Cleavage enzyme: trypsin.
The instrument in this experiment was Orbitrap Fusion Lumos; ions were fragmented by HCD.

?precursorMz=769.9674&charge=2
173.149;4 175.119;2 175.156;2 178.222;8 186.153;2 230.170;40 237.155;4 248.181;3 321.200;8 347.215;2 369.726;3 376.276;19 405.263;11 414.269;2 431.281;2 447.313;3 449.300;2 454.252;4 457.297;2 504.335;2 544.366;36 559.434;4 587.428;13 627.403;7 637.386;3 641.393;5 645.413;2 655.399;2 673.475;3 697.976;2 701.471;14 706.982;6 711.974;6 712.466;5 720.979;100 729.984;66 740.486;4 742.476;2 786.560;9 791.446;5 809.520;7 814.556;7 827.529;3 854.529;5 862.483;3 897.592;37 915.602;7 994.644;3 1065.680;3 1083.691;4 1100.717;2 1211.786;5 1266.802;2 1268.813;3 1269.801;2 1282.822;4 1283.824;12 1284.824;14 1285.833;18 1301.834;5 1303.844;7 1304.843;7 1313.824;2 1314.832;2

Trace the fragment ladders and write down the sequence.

Precursor m/z 769.9674 at 2+ works out to 1537.920 Da neutral mass.

Stepping through the y ions from the C-terminus, beginning from water plus a proton (19.018):
y1 376.276: +357.258 = K(+229.16)
y2 447.313: +71.037 = A
y3 544.366: +97.053 = P
From: last y ion; to: whole peptide (MH+); difference: 994.56 = a stretch that the mass alone does not identify

b ions in order from the N-terminus, measured from a proton (1.007):
b1 587.428: +586.421 = K(+229.16) with the terminal +229.16
b2 701.471: +114.043 = N
b3 814.556: +113.085 = L/I

Joining the ladders at b 814.556 and y 544.366: 181.01 = T(+79.97)

The peptide in the match is (+229.16)-K(+229.16)NIT(+79.97)PAK(+229.16), at 1537.920 Da by calculation. The steps do not tell L from I, so the letters chosen there are not shown by the ladders.

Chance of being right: 99%
Peak labels: 230.170 cleaved tag; 376.276 y1; 447.313 y2; 449.300 b4-H3PO4^2; 544.366 y3; 559.434 a1; 587.428 b1; 627.403 y4-H3PO4; 673.475 a2; 701.471 b2; 720.979 prec-H3PO4^2; 740.486 y5-H3PO4; 786.560 a3; 814.556 b3; 854.529 y6-H3PO4; 897.592 b4-H3PO4; 994.644 b5-H3PO4; 1065.680 b6-H3PO4